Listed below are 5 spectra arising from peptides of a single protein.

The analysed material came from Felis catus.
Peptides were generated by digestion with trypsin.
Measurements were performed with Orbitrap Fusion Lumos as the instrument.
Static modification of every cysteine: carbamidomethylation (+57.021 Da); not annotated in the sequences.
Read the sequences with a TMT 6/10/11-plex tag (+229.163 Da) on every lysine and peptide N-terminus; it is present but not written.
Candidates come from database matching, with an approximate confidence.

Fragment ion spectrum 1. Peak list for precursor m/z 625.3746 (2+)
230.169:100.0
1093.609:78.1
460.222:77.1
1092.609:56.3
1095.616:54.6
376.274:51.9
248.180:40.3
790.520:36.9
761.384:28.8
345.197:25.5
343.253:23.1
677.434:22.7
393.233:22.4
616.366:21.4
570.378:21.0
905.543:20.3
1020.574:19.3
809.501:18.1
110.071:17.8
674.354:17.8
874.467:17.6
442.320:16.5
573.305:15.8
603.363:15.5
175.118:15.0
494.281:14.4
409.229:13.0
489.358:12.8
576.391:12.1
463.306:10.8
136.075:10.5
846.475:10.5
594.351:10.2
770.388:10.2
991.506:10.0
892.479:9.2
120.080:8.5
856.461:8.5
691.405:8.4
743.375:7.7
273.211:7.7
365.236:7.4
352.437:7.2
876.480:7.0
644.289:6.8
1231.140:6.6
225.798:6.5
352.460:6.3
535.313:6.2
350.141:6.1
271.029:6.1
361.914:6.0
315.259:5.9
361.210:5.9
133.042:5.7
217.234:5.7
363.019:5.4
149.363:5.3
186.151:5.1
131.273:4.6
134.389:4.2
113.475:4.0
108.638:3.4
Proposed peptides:
  DDITSLK (0.99)
Peak labels: 230.169 [cleaved tag]; 345.197 [b1]; 376.274 [y1]; 460.222 [b2]; 489.358 [y2]; 573.305 [b3]; 576.391 [y3]; 616.366 [prec-H2O^2]; 674.354 [b4]; 677.434 [y4]; 743.375 [b5-H2O]; 761.384 [b5]; 790.520 [y5]; 846.475 [a6]; 856.461 [b6-H2O]; 874.467 [b6]; 905.543 [y6]

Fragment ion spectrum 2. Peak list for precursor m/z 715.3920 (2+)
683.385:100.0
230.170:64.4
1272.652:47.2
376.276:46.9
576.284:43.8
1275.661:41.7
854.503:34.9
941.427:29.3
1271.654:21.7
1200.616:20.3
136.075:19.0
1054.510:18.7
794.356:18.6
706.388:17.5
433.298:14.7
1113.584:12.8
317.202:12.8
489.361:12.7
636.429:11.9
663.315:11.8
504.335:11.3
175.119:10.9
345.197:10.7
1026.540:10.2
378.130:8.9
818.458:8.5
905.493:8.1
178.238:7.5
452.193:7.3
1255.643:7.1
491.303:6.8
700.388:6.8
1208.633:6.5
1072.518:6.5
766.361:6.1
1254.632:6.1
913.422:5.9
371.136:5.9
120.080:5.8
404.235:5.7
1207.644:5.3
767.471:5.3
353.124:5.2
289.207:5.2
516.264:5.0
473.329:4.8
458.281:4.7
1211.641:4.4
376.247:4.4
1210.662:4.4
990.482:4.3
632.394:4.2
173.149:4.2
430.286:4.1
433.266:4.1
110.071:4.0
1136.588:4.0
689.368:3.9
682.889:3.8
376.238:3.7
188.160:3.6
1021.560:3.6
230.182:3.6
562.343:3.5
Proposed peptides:
  SSGDSMFLK (0.99)
Peak labels: 120.080 [F immonium]; 230.170 [cleaved tag]; 289.207 [a1]; 317.202 [b1]; 376.238 [a2]; 376.276 [y1]; 404.235 [b2]; 433.266 [a3]; 489.361 [y2]; 576.284 [b4]; 636.429 [y3]; 663.315 [b5]; 706.388 [prec-H2O^2]; 766.361 [a6]; 767.471 [y4]; 794.356 [b6]; 854.503 [y5]; 941.427 [b7]; 1054.510 [b8]; 1113.584 [y8]

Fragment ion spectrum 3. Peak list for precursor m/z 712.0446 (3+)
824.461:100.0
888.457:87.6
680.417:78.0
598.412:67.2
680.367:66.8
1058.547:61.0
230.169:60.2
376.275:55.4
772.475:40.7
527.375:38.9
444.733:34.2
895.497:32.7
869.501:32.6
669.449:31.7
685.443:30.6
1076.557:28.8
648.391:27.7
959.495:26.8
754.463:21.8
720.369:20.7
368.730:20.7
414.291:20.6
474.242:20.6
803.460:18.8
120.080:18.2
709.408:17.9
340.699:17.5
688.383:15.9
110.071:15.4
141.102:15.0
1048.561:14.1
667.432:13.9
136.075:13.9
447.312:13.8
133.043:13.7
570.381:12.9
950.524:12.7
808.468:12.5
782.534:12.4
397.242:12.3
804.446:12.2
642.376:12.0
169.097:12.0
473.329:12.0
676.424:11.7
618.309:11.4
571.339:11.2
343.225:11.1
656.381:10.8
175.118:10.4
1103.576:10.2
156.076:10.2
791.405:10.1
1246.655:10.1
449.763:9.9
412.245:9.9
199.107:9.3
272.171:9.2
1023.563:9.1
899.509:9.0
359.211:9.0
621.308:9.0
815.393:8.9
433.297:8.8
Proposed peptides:
  ALLASSCGSVAPASIM(ox)TPR (0.99)
Peak labels: 133.043 [C(cam) immonium]; 175.118 [y1]; 230.169 [cleaved tag]; 272.171 [y2]; 414.291 [b2]; 444.733 [y8^2]; 527.375 [b3]; 598.412 [b4]; 667.432 [b5-H2O]; 685.443 [b5]; 720.369 [y6]; 754.463 [b6-H2O]; 772.475 [b6]; 791.405 [y7]; 824.461 [y8-CH4SO]; 888.457 [y8]; 895.497 [y9-CH4SO]; 959.495 [y9]; 1048.561 [a9]; 1076.557 [b9]; 1246.655 [b11]

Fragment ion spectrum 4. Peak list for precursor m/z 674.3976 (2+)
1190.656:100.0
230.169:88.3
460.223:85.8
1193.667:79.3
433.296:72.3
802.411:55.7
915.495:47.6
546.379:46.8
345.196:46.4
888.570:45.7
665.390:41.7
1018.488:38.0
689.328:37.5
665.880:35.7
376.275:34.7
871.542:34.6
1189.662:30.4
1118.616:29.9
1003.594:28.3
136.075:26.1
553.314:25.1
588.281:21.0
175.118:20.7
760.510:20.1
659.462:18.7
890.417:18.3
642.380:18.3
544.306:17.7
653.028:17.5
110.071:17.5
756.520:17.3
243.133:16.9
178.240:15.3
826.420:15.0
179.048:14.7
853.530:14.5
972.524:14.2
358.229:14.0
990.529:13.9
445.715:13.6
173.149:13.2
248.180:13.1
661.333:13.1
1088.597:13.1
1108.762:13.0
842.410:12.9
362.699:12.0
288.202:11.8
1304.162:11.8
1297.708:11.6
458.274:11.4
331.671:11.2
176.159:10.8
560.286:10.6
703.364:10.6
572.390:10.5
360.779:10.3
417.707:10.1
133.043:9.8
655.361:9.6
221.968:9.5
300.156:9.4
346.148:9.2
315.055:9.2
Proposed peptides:
  DDQTLLGK (0.99)
Peak labels: 230.169 [cleaved tag]; 345.196 [b1]; 376.275 [y1]; 433.296 [y2]; 460.223 [b2]; 546.379 [y3]; 560.286 [a3]; 588.281 [b3]; 659.462 [y4]; 661.333 [a4]; 665.390 [prec-H2O^2]; 665.880 [prec-NH3^2]; 689.328 [b4]; 760.510 [y5]; 802.411 [b5]; 871.542 [y6-NH3]; 888.570 [y6]; 915.495 [b6]; 972.524 [b7]; 1003.594 [y7]

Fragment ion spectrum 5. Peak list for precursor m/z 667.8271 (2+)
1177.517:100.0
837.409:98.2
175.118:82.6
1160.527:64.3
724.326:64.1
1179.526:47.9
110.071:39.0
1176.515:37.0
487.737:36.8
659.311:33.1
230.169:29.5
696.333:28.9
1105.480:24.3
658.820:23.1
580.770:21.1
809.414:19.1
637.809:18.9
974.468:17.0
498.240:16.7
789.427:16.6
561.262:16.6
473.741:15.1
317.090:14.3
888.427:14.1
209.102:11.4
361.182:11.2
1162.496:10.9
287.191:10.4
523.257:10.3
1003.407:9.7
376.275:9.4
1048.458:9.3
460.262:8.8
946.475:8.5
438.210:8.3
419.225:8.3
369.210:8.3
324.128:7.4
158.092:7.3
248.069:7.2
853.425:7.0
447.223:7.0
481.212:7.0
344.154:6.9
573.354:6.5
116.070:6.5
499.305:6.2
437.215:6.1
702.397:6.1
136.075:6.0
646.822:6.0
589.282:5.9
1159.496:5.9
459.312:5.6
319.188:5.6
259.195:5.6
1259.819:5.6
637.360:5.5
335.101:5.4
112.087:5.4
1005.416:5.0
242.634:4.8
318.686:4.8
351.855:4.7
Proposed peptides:
  GCGGYLHADR (0.99)
Peak labels: 110.071 [H immonium]; 112.087 [R-NH3 immonium]; 136.075 [Y immonium]; 158.092 [y1-NH3]; 175.118 [y1]; 209.102 [internal HA]; 230.169 [cleaved tag]; 259.195 [a1]; 287.191 [b1]; 324.128 [internal HAD]; 344.154 [y3-NH3]; 361.182 [y3]; 419.225 [a2]; 437.215 [internal LHAD]; 447.223 [b2]; 481.212 [y4-NH3]; 487.737 [b7^2]; 498.240 [y4]; 523.257 [b8^2]; 561.262 [b4]; 580.770 [b9^2]; 658.820 [prec-H2O^2]; 659.311 [prec-NH3^2]; 696.333 [a5]; 724.326 [b5]; 809.414 [a6]; 837.409 [b6]; 888.427 [y8]; 946.475 [a7]; 974.468 [b7]; 1048.458 [y9]; 1160.527 [b9]

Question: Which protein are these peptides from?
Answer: Cubilin (CUBN, A0ABI7YTC7).